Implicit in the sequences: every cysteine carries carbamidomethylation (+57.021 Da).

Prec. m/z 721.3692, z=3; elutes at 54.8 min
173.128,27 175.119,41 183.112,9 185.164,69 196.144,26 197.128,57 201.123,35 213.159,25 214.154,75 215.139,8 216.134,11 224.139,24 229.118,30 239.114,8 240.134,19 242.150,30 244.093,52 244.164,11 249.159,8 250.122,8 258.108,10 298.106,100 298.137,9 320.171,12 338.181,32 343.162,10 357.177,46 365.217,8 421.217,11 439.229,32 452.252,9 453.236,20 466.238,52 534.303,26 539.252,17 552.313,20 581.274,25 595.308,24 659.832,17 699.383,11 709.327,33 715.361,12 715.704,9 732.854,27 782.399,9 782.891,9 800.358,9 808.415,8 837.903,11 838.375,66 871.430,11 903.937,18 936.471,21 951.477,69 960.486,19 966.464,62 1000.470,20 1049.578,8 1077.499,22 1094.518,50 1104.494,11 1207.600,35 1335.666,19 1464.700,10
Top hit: QLLDQVEQIQKEQDYQR isolated at M+1 (confidence 0.90)
Mods: none
Bonds covered: 13 of 16
Protein: Transmembrane emp24 domain-containing protein 4 (TMED4, Q7Z7H5)
Taxon: Homo sapiens
Precursor neutral mass: 2161.086 Da (M+1 peak)
Stretches of unproven order: Q1-L2, D4-Q5, Y15-Q16
Fragment ions: y1 = 175.119 | int. LD-CO = 201.123 | a2 = 214.154 | b2-H2O = 224.139 | int. LD = 229.118 | b2 = 242.150 | int. DQ = 244.093 | int. EQ = 258.108 | int. DQV = 343.162 | int. LDQ = 357.177 | b4-H2O = 452.252 | b4-NH3 = 453.236 | y3 = 466.238 | y8-NH3++ = 539.252 | y4 = 581.274 | y9-H2O++ = 595.308 | y10-NH3++ = 659.832 | y5 = 709.327 | parent-NH3+++ = 715.361 | y11++ = 732.854 | y12++ = 782.399 | b7-H2O = 808.415 | y13-NH3++ = 837.903 | y6 = 838.375 | y14++ = 903.937 | b8-H2O = 936.471 | y15-H2O++ = 951.477 | y15++ = 960.486 | y7 = 966.464 | b9-H2O = 1049.578 | y8-NH3 = 1077.499 | y8 = 1094.518 | y9 = 1207.600 | y10 = 1335.666 | y11 = 1464.700

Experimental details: The analysed material came from Homo sapiens. The protease used was trypsin. The technique used to fragment the peptides was HCD.